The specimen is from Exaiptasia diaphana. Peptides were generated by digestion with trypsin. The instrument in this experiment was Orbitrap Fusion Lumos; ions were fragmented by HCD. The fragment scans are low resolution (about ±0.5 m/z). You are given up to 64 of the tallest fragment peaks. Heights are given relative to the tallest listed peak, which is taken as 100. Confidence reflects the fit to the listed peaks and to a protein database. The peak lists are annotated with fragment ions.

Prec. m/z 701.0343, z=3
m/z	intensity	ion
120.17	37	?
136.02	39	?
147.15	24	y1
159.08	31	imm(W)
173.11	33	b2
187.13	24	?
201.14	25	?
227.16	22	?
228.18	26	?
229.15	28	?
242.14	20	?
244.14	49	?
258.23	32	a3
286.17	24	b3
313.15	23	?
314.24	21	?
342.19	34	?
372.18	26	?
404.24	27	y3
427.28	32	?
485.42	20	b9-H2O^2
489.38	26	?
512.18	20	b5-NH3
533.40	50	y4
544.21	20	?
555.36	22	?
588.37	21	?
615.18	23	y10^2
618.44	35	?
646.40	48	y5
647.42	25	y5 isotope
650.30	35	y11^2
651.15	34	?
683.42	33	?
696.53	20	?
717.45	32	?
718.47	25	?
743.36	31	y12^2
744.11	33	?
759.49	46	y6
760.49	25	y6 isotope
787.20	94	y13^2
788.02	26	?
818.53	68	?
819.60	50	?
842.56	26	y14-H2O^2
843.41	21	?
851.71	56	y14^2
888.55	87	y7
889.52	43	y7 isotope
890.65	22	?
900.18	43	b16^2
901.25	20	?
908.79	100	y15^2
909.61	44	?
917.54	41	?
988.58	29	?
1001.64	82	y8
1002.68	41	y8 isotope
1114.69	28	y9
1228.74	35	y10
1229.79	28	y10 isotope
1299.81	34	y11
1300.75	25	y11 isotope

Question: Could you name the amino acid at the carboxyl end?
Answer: Lysine (K)

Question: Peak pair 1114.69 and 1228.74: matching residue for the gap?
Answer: The separation is 114.05, consistent with asparagine (N) at residue mass 114.04.

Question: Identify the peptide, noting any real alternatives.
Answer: DGINESWANLLELIETRK 99%

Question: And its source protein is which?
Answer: Spectrin beta chain (A0A913X4F3), residues 1826 to 1843 (shared; other genes: 1).

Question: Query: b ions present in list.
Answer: b2, b3 and b16.

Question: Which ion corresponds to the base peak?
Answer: m/z 908.79, ion y15^2, the last 15 residues (NESWANLLELIETRK), charge 2+.

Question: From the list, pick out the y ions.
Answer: y1, y3, y4, y5, y6, y7, y8, y9, y10, y11, y12, y13, y14 and y15.